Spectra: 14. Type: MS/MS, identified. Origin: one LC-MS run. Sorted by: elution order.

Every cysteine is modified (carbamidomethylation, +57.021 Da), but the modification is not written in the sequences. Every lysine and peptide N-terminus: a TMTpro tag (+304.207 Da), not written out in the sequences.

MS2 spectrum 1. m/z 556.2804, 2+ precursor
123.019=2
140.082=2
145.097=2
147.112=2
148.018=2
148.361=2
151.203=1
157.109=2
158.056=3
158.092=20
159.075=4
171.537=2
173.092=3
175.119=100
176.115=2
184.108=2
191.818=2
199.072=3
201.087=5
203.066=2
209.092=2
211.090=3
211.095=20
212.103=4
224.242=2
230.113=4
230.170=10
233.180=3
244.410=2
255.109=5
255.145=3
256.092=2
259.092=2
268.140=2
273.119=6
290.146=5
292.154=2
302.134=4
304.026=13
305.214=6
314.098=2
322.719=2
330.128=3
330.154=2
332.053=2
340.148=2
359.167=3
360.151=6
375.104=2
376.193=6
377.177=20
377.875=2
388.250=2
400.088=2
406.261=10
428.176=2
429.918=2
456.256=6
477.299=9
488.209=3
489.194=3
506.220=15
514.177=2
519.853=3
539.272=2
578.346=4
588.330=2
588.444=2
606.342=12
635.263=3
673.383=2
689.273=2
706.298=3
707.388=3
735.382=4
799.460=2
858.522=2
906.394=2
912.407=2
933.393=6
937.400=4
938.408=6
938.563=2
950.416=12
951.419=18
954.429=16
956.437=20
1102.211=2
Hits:
1. TAEESDR: 99%
Interpreted peaks:
mz,ion
175.119,y1
377.177,y3
158.092,y1-17
506.220,y4
606.342,b3
406.261,b1
477.299,b2
305.214,whole tag
360.151,y3-17
273.119,y2-17
290.146,y2
201.087,internal-AE
735.382,b4
578.346,a3
706.298,y6
488.209,y4-18
489.194,y4-17
359.167,y3-18
707.388,a4
635.263,y5
330.128,internal-AEE
173.092,internal-AE-28
157.109,y1-18
259.092,internal-EE
203.066,internal-SD
588.330,b3-18
689.273,y6-17

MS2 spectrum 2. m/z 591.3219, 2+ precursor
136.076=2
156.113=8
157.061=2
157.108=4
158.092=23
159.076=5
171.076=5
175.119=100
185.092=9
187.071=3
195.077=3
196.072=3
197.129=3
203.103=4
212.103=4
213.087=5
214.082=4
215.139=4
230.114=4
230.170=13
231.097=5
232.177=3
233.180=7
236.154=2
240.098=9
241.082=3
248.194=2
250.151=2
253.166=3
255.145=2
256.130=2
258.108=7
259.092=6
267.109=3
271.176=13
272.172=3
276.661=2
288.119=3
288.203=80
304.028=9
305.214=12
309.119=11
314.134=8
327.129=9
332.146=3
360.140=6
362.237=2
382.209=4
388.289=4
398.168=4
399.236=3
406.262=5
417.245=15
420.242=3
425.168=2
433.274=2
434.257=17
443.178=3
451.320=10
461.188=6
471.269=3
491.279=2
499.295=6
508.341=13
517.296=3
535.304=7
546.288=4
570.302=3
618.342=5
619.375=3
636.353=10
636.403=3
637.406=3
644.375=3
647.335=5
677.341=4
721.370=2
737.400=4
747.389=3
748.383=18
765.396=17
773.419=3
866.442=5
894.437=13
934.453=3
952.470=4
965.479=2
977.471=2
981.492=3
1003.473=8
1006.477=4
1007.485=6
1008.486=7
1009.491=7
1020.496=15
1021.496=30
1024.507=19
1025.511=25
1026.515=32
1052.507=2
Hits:
1. ETTEEIR: 99%
Interpreted peaks:
mz,ion
175.119,y1
288.203,y2
158.092,y1-17
748.383,y6
434.257,b1
765.396,b4
417.245,y3
894.437,b5
271.176,y2-17
305.214,whole tag
636.353,b3
185.092,internal-TT-18
314.134,internal-TTE-18
535.304,b2
360.140,internal-TEE
259.092,internal-EE
461.188,internal-TTEE
647.335,y5
866.442,a5
406.262,a1
213.087,internal-TE-18
231.097,internal-TE
618.342,b3-18
737.400,a4
157.108,y1-18
546.288,y4
203.103,internal-TT
332.146,internal-TTE
399.236,y3-18
747.389,b4-18
517.296,b2-18
241.082,internal-EE-18

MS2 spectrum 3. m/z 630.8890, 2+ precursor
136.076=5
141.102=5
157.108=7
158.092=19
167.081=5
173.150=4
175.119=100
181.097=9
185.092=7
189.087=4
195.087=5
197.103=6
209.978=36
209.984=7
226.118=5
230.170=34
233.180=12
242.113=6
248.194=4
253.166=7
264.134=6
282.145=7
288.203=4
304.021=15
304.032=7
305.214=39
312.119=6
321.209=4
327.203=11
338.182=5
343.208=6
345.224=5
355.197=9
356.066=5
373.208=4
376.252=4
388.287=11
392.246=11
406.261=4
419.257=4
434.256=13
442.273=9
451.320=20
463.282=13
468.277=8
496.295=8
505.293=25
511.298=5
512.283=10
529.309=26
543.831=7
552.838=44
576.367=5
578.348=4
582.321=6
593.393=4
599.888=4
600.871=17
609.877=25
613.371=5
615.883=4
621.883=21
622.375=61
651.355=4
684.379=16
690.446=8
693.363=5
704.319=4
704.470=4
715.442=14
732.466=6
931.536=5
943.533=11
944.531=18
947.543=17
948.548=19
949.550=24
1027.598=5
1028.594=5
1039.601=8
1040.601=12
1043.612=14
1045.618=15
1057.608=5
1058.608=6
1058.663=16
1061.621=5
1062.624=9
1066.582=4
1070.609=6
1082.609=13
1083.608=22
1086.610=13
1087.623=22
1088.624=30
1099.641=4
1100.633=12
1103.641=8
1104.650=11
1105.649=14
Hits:
1. SALRPSGLR: 99%
Interpreted peaks:
mz,ion
175.119,y1
622.375,precursor-17(2+)
305.214,whole tag
529.309,y5
621.883,precursor-18(2+)
158.092,y1-17
715.442,b4-17
463.282,b2
392.246,b1
512.283,y5-17
355.197,internal-PSGL
543.831,b8(2+)
157.108,y1-18
242.113,internal-PSG
732.466,b4
343.208,y6(2+)
345.224,y3
576.367,b3
511.298,y5-18
288.203,y2
406.261,b5-18(2+)
704.470,a4

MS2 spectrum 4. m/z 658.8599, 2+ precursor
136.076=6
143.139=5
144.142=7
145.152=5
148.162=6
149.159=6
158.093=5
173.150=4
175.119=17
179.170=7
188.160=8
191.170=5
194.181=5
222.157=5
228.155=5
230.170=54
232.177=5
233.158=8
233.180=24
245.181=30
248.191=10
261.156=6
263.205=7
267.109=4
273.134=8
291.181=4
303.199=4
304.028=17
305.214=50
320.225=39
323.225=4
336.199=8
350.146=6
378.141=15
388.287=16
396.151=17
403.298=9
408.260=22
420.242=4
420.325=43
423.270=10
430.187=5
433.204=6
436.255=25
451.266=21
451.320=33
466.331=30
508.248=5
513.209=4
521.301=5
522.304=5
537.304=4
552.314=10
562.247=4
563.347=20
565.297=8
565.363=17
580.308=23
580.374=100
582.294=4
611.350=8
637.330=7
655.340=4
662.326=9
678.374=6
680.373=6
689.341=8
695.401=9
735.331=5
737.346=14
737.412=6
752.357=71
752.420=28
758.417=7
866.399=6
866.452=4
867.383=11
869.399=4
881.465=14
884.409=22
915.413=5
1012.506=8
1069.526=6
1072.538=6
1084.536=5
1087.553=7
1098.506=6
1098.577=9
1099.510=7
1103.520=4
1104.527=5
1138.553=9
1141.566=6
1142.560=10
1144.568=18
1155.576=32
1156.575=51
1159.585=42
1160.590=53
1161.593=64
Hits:
1. MTLSEIYR: 90%
Interpreted peaks:
mz,ion
305.214,whole tag
436.255,b1
580.308,y4
408.260,a1
451.266,y3
175.119,y1
881.465,y7
737.412,b4
136.076,immonium Y
158.093,y1-17
537.304,b2
866.452,b5

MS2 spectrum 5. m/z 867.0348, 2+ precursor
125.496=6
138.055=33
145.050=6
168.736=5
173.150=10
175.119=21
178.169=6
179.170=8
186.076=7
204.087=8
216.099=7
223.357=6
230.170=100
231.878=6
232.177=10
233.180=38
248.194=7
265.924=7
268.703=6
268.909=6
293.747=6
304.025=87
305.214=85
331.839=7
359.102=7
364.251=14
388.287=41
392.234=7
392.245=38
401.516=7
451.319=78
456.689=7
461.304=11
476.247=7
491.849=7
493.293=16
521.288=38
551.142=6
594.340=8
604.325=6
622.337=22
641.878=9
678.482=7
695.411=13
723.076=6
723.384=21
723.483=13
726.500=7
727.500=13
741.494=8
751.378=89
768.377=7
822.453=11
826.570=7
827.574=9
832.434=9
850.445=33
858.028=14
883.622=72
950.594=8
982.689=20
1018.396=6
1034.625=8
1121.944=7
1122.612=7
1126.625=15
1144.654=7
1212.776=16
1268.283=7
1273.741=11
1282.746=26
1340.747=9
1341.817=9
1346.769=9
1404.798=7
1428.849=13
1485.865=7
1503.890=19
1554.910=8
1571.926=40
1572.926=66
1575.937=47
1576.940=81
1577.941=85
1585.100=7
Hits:
1. SETEVKK: 99%
Interpreted peaks:
mz,ion
751.378,b4
305.214,whole tag
451.319,y1
883.622,y2
521.288,b2
392.245,b1
850.445,b5
1282.746,b6
622.337,b3
723.384,a4
982.689,y3
493.293,a2
1212.776,y5
858.028,precursor-18(2+)
364.251,a1
822.453,a5
1341.817,y6
641.878,b6(2+)
832.434,b5-18
594.340,a3
604.325,b3-18

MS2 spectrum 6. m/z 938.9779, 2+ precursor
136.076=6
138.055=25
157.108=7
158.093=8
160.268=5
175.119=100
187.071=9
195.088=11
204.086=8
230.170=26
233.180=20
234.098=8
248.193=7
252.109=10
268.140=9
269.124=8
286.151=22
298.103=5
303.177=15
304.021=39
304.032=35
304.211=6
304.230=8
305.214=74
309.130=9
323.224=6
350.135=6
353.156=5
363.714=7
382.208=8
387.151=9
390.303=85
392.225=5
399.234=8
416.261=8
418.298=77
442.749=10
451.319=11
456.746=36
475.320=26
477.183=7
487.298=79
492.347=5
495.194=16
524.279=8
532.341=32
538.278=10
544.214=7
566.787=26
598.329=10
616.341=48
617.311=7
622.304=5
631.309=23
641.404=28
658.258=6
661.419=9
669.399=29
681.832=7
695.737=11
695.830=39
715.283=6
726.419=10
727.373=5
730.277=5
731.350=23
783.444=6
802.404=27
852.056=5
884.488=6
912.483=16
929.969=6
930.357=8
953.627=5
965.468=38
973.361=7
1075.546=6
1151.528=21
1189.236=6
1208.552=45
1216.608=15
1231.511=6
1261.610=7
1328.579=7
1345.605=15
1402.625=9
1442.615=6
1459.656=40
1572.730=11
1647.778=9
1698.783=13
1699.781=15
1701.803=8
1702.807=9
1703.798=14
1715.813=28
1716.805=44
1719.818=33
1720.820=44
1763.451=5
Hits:
1. IGGHGGEYGEEALQR: 99%
Interpreted peaks:
mz,ion
175.119,y1
390.303,a1
487.298,y4
418.298,b1
305.214,whole tag
616.341,y5
1208.552,y11
1459.656,y14
695.830,b11(2+)
965.468,y8
456.746,b7(2+)
532.341,b3
669.399,b4
641.404,a4
802.404,y7
475.320,b2
566.787,b9(2+)
731.350,b12(2+)
631.309,b10(2+)
286.151,y2-17
1151.528,y10
912.483,b7
1345.605,y12
303.177,y2
195.088,internal-GH
598.329,y5-18
726.419,b5
538.278,b8(2+)
252.109,internal-GGH
187.071,internal-GE
309.130,internal-GGHG
1402.625,y13
387.151,internal-GEEA
416.261,y3
158.093,y1-17
399.234,y3-17
157.108,y1-18
1261.610,b10
1328.579,y12-17
1075.546,b8
350.135,internal-GEY
1442.615,y14-17
884.488,a7
929.969,precursor-18(2+)
783.444,b6
136.076,immonium Y
727.373,y6-18
622.304,b10-18(2+)

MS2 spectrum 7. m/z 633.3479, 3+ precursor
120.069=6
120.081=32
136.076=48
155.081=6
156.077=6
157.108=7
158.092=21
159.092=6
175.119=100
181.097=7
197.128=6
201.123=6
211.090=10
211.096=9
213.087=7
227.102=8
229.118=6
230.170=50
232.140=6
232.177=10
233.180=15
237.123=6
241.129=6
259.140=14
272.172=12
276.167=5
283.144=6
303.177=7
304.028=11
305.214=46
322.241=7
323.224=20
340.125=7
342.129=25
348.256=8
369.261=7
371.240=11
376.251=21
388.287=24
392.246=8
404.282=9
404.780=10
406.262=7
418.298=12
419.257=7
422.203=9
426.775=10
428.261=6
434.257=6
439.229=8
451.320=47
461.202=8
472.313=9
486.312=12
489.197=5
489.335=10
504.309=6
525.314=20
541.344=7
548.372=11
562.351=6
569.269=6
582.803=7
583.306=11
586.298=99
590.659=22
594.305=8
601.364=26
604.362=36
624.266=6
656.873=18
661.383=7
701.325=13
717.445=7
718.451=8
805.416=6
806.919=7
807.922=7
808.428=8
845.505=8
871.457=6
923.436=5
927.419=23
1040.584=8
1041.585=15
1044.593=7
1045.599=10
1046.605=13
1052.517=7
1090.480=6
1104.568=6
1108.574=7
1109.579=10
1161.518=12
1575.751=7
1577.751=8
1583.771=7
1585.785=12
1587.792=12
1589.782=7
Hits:
1. KAYPEDFYTR: 99%
Interpreted peaks:
mz,ion
175.119,y1
586.298,y4
136.076,immonium Y
305.214,whole tag
120.081,immonium F
342.129,internal-PED
927.419,y7
158.092,y1-17
656.873,b6(2+)
259.140,y2-17
701.325,y5
1161.518,y9
486.312,b3(2+)
404.780,b2(2+)
422.203,y3-17
461.202,internal-AYPE
439.229,y3
369.261,b1(2+)
157.108,y1-18
1090.480,y8
569.269,y4-17
276.167,y2
489.197,internal-PEDF

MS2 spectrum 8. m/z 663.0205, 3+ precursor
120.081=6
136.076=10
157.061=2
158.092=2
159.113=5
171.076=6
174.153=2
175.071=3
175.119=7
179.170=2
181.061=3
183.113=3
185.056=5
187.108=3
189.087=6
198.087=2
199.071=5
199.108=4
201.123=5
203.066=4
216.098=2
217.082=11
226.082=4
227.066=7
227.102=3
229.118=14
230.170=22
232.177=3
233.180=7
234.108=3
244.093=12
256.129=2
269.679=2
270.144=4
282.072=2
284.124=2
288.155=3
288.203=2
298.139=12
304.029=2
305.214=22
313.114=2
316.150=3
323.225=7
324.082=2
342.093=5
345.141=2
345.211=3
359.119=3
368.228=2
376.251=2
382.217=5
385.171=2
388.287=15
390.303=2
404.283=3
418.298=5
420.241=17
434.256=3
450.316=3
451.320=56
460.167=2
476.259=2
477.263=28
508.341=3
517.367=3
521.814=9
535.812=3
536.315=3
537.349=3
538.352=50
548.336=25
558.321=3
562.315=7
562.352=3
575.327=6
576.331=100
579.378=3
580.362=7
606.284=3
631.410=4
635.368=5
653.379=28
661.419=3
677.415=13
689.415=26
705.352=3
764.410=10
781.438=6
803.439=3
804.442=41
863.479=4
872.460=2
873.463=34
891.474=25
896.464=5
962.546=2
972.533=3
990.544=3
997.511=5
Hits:
1. DGVLDSVTDQDSK: 99%
Interpreted peaks:
mz,ion
576.331,b3
451.320,y1
538.352,y2
804.442,b5
873.463,b6-18
653.379,y3
477.263,b2
689.415,b4
548.336,a3
891.474,b6
305.214,whole tag
420.241,b1
229.118,internal-LD
298.139,internal-LDS-18
244.093,internal-DQ
217.082,internal-TD
764.410,y4-17
189.087,internal-TD-28
781.438,y4
997.511,y6
185.056,internal-DS-18
896.464,y5
159.113,internal-SV-28
382.217,y4-18(2+)
201.123,internal-VT
635.368,y3-18
199.071,internal-TD-18
863.479,a6
203.066,internal-DS
270.144,internal-SVT-18
972.533,b7-18
661.419,a4
187.108,internal-SV
288.155,internal-SVT
558.321,b3-18
359.119,internal-DQD
990.544,b7
175.071,internal-DS-28
183.113,internal-VT-18
316.150,internal-LDS
269.679,y2(2+)
216.098,internal-DQ-28
962.546,a7
460.167,internal-TDQD
345.141,internal-TDQ

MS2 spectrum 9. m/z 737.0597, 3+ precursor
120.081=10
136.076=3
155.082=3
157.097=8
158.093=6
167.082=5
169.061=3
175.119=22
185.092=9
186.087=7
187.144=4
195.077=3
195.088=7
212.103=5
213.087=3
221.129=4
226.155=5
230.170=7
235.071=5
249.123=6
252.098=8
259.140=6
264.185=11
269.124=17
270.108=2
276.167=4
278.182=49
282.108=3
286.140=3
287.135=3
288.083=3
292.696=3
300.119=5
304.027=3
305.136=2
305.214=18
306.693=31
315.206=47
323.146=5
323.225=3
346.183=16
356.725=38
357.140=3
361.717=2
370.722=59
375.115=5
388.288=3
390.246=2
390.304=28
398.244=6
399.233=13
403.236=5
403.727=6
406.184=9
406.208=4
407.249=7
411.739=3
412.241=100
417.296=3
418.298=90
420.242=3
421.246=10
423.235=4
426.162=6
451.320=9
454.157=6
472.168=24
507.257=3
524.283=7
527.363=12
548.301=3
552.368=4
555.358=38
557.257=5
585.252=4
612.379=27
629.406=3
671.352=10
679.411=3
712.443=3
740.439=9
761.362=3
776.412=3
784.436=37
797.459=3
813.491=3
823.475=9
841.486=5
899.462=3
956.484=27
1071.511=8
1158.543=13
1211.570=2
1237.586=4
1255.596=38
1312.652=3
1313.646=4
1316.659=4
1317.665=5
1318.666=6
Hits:
1. IHGQTIPSDGDIFTFTR: 99%
Interpreted peaks:
mz,ion
412.241,b5-18(2+)
418.298,b1
370.722,b4(2+)
278.182,b2(2+)
555.358,b2
1255.596,y11
784.436,y6
306.693,b3(2+)
390.304,a1
612.379,b3
956.484,y8
472.168,internal-PSDGD
175.119,y1
305.214,whole tag
269.124,internal-GQT-18
1158.543,y10
527.363,a2
421.246,b5(2+)
671.352,y5
120.081,immonium F
823.475,b5-18
740.439,b4
185.092,internal-PS
1071.511,y9
157.097,internal-PS-28
524.283,y4
186.087,internal-GQ
195.088,internal-HG
249.123,internal-FT
259.140,y2-17
158.093,y1-17
323.146,internal-HGQ
300.119,internal-PSD
375.115,internal-SDGD
841.486,b5
167.082,internal-PS-18
221.129,internal-FT-28
276.167,y2
423.235,y3
1237.586,y11-18
406.208,y3-17
585.252,internal-PSDGDI
288.083,internal-DGD
357.140,internal-PSDG
287.135,internal-GQT
282.108,internal-PSD-18
712.443,a4
507.257,y4-17
813.491,a5
286.140,internal-GDI
899.462,y7
361.717,b4-18(2+)

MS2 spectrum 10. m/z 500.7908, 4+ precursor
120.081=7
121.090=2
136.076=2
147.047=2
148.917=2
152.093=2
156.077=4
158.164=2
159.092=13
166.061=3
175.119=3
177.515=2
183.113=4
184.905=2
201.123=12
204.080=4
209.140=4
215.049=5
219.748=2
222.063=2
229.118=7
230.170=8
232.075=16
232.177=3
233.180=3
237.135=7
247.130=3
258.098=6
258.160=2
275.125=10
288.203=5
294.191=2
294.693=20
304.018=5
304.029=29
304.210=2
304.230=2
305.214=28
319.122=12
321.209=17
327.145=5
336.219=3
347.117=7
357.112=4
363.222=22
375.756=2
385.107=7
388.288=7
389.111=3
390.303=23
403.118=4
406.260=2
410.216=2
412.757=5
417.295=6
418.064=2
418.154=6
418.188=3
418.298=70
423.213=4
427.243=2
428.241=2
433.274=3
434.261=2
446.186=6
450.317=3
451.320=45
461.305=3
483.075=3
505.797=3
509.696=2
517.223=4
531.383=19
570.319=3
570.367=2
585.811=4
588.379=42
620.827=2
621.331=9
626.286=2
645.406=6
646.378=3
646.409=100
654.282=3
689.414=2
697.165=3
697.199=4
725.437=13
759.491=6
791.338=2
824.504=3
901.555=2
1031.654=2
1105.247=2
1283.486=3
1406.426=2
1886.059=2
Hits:
1. LLDIACWVHHK: 99%
Interpreted peaks:
mz,ion
646.409,b3
418.298,b1
451.320,y1
588.379,y2
305.214,whole tag
390.303,a1
363.222,y3(2+)
294.693,y2(2+)
531.383,b2
232.075,internal-AC
725.437,y3
159.092,immonium W
201.123,internal-LD-28
319.122,internal-CW-28
275.125,internal-HH
621.331,y7(2+)
237.135,internal-VH
347.117,internal-CW
229.118,internal-LD
418.154,internal-ACW
446.186,internal-CWV
759.491,b4
412.757,y4(2+)
585.811,y6(2+)
423.213,internal-WVH
209.140,internal-VH-28
204.080,internal-AC-28
517.223,internal-ACWV
824.504,y4
247.130,internal-HH-28
505.797,y5(2+)
570.367,y2-18

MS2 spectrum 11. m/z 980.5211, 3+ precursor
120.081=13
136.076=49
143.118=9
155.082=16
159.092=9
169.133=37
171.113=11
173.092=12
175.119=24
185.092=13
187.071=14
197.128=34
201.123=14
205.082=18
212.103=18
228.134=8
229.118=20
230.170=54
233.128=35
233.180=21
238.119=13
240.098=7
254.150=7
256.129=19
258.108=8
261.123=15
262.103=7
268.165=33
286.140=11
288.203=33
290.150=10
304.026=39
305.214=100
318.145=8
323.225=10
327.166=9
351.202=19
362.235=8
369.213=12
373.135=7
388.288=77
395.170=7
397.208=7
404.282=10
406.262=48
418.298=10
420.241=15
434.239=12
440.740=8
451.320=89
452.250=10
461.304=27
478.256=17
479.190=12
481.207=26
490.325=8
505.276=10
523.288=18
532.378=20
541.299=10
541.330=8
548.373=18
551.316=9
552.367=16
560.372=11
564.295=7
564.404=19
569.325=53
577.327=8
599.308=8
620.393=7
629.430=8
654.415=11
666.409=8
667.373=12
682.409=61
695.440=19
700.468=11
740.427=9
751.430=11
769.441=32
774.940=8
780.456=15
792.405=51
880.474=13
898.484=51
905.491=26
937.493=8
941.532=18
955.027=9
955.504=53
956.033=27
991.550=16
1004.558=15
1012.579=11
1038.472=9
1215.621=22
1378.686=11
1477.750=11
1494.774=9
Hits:
1. TYLSEGPYYVKPVATTAVEGAD: 99%
Interpreted peaks:
mz,ion
305.214,whole tag
682.409,b3
569.325,b2
955.504,b6
898.484,b5
136.076,immonium Y
406.262,b1
268.165,internal-PVA
769.441,b4
481.207,internal-GPYY
1215.621,b8
695.440,internal-YVK
205.082,y2
187.071,y2-18
880.474,b5-18
369.213,internal-PVAT
654.415,a3
1378.686,b9
700.468,internal-KPVA
751.430,b4-18
1477.750,b10
286.140,internal-VEG
541.299,internal-PVATTA
551.316,b2-18
258.108,internal-EGA
629.430,internal-VKP
318.145,internal-GPY
541.330,a2
937.493,b6-18
240.098,internal-EGA-18
262.103,y3
373.135,y4-18

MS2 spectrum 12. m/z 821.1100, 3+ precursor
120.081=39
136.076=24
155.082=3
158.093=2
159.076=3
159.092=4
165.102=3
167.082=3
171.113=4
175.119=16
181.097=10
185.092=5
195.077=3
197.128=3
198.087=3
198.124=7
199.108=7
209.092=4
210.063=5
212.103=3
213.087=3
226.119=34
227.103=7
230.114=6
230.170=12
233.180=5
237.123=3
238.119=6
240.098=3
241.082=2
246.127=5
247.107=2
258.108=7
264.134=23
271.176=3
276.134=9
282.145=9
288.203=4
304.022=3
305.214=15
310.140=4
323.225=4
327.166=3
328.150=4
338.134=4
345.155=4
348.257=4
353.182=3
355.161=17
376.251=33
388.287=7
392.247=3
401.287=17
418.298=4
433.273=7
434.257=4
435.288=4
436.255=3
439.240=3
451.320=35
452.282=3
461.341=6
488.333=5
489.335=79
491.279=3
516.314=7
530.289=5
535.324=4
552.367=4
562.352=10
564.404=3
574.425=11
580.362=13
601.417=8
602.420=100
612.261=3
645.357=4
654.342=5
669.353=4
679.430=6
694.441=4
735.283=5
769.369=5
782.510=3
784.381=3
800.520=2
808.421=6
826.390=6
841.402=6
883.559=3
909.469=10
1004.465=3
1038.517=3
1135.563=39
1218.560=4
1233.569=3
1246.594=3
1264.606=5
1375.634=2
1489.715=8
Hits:
1. ALIPTTAPQEPETYEDIIR: 99%
Interpreted peaks:
mz,ion
602.420,b3
489.335,b2
1135.563,y9
226.119,internal-PQ
376.251,b1
136.076,immonium Y
355.161,internal-PQE
401.287,y3
175.119,y1
305.214,whole tag
574.425,a3
909.469,y7
181.097,internal-PT-18
1489.715,y12
516.314,y4
199.108,internal-PT
227.103,internal-EP
258.108,internal-QE
198.124,internal-PQ-28
461.341,a2
230.114,internal-QE-28
808.421,y6
735.283,internal-PETYED
1264.606,y10
348.257,a1
310.140,internal-PET-18
288.203,y2
645.357,y5
209.092,internal-EP-18
171.113,internal-PT-28
328.150,internal-PET
240.098,internal-QE-18
1246.594,y10-18
1038.517,y8
883.559,b6-18
782.510,b5-18
271.176,y2-17
800.520,b5
158.093,y1-17
1375.634,y11-17

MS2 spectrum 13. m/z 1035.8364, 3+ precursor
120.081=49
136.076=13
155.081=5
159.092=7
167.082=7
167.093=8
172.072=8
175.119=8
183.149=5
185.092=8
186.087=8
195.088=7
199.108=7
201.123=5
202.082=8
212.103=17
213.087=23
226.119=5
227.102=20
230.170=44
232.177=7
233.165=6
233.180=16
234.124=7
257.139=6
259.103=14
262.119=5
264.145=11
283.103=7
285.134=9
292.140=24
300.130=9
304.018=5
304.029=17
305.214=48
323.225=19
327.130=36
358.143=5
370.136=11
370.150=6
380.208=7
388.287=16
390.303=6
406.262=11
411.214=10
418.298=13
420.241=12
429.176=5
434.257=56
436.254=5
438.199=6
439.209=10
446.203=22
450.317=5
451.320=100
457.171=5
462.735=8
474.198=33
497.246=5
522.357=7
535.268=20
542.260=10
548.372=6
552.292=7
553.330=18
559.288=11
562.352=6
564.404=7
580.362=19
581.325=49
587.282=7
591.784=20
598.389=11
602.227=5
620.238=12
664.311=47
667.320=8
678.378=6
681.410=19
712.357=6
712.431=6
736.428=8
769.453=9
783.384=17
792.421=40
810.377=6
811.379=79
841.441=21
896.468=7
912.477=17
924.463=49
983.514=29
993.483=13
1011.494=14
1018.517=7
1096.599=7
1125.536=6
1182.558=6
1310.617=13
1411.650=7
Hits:
1. EFPNPEM(+15.99)FDPGHFLDENGNFK: 85%
Interpreted peaks:
mz,ion
451.320,y1
434.257,b1
581.325,b2
120.081,immonium F
305.214,whole tag
792.421,b4
292.140,internal-PGH
553.330,a2
598.389,y2
406.262,a1
439.209,internal-PGHF
769.453,y4
667.320,internal-PGHFLD
1018.517,b6
552.292,internal-PGHFL
712.431,y3
678.378,b3
438.199,internal-PNPE

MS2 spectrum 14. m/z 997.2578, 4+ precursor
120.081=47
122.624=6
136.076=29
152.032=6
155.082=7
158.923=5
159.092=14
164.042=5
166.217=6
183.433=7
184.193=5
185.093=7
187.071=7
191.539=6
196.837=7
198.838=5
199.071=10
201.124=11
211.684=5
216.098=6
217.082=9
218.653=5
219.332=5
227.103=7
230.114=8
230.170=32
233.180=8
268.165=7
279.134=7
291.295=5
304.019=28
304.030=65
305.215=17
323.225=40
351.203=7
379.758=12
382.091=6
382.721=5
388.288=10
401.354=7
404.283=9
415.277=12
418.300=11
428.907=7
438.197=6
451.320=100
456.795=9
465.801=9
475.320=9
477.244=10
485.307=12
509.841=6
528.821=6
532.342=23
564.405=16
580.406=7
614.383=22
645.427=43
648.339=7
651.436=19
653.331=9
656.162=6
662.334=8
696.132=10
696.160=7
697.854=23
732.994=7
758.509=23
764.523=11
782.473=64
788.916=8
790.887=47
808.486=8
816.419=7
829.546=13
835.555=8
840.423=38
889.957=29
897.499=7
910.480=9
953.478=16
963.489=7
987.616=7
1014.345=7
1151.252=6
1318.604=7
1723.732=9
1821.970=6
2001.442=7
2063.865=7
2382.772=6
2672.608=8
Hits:
1. GYSFGHPSSVAGEVVFNTGLGGYSEALTDPAYK: 90%
Interpreted peaks:
mz,ion
451.320,y1
782.473,y4
120.081,immonium F
790.887,b13(2+)
840.423,b14(2+)
889.957,b15(2+)
136.076,immonium Y
697.854,b11(2+)
614.383,y2
305.215,whole tag
953.478,b6
477.244,b6(2+)
653.331,b10-18(2+)
662.334,b10(2+)
897.499,y5
816.419,b5
963.489,b16(2+)

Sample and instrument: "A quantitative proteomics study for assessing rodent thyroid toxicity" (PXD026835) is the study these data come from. Sample organism: Rattus norvegicus. Sample conditions: strain: Wistar (RjHan:WI), male; material: liver; fraction: 2. The digestion used trypsin. The mass spectrometer used was Q Exactive HF, with HCD as the fragmentation method.